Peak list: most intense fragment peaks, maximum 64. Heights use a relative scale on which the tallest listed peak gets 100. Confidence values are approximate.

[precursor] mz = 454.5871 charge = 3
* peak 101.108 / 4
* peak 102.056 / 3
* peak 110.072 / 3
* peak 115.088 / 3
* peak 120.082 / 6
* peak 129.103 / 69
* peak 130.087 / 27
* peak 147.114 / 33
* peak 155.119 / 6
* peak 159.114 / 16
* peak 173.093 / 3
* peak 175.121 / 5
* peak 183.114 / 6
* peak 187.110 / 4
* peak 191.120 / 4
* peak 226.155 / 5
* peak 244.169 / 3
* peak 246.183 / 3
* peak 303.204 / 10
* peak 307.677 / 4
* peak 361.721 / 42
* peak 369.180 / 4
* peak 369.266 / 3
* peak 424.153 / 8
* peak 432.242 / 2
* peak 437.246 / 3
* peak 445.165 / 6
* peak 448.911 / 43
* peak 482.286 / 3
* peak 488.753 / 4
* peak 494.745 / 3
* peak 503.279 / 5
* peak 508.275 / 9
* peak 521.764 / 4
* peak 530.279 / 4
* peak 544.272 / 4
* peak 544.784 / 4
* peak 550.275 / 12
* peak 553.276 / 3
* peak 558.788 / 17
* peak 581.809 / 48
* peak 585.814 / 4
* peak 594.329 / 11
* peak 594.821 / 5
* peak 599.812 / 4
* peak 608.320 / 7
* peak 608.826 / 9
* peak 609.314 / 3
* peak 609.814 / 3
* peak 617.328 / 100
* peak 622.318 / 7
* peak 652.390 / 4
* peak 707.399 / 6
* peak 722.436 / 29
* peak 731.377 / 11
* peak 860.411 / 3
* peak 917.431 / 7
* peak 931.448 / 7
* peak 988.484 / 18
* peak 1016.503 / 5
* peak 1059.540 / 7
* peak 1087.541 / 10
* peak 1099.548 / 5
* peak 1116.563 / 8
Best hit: KAFQRPMAEGVK
Estimated confidence: 0.99
Not ruled out: -
Mods: none | Precursor mass error: +8.0 ppm | Matched intensity: 64% | Measured neutral mass: 1360.739 Da
Assignments: 101.108 -> a1; 102.056 -> immonium E; 120.082 -> immonium F; 129.103 -> y1-H2O; 130.087 -> y1-NH3; 147.114 -> y1; 183.114 -> b2-NH3; 246.183 -> y2; 303.204 -> y3; 307.677 -> b5-NH3(2+); 432.242 -> y4; 448.911 -> prec-NH3(3+); 503.279 -> y5; 508.275 -> y9(2+); 521.764 -> b9-NH3(2+); 530.279 -> b9(2+); 550.275 -> b10-NH3(2+); 558.788 -> b10(2+); 581.809 -> y10(2+); 599.812 -> b11-NH3(2+); 608.320 -> b11(2+); 608.826 -> b11(2+) 13C; 617.328 -> y11(2+); 731.377 -> y7; 1059.540 -> b9; 1099.548 -> b10-NH3; 1116.563 -> b10

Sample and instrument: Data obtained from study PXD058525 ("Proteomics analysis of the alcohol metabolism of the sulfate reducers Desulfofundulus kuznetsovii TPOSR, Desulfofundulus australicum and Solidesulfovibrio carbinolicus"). Sample details: material: cells; genotype: wild type; treatment: electron donor: ethanol; dose: 20 mM; medium: sulfate basal medium with cobalt and vitamin B12; time: mid-exponential phase. Enzyme used for proteolysis: trypsin. Precursors were fragmented using HCD; instrument: Orbitrap Exploris 480.